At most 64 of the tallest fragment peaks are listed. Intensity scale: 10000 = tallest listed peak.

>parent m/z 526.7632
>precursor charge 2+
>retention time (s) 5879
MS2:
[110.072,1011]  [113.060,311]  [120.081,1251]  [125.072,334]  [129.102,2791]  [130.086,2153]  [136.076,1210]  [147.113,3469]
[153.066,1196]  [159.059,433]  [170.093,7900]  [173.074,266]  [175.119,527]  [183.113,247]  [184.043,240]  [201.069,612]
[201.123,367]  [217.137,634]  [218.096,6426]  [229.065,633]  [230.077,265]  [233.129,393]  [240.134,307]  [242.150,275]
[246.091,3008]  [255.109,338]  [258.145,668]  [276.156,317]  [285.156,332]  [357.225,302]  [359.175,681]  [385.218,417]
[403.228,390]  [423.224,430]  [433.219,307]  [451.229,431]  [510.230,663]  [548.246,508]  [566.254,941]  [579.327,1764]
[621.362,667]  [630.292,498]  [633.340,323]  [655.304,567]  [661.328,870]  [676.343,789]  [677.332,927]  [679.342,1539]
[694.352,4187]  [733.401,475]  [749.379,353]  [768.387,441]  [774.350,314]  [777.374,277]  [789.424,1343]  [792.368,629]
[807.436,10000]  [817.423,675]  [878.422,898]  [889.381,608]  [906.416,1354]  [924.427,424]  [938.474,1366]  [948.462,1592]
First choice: NMLDRFEK
Match confidence: almost certain
PTMs: none; Chemical formula: C45H73N13O14S; Calculated monoisotopic mass: 1051.5121 Da; Precursor error: -0.2 ppm; Share of listed intensity explained: 62%; Organism: Homo sapiens; Order not shown by the fragments: none
Fragment matches:
m/z 807.436: y(6)
m/z 218.096: a(2)
m/z 694.352: y(5)
m/z 147.113: y(1)
m/z 246.091: b(2)
m/z 129.102: y(1)-H2O
m/z 130.086: y(1)-NH3
m/z 579.327: y(4)
m/z 938.474: y(7)
m/z 906.416: b(7)
m/z 789.424: y(6)-H2O
m/z 120.081: imm(F)
m/z 677.332: y(5)-NH3
m/z 878.422: a(7)
m/z 676.343: y(5)-H2O
m/z 359.175: b(3)
m/z 258.145: y(2)-H2O
m/z 229.065: b(2)-NH3
m/z 889.381: b(7)-NH3
m/z 548.246: int DRFE
m/z 423.224: y(3)
m/z 385.218: int LDR
m/z 749.379: a(6)
m/z 276.156: y(2)
m/z 433.219: int RFE
m/z 777.374: b(6)

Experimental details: Source organism: Homo sapiens. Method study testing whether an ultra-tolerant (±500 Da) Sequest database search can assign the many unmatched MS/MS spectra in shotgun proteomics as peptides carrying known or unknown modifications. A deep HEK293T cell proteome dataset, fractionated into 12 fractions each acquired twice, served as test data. Experimental condition: strain: HEK293T; material: cells; method: Q Exactive, data-dependent MS/MS. The peptides come from proteins digested with trypsin. The spectra were recorded with HCD fragmentation.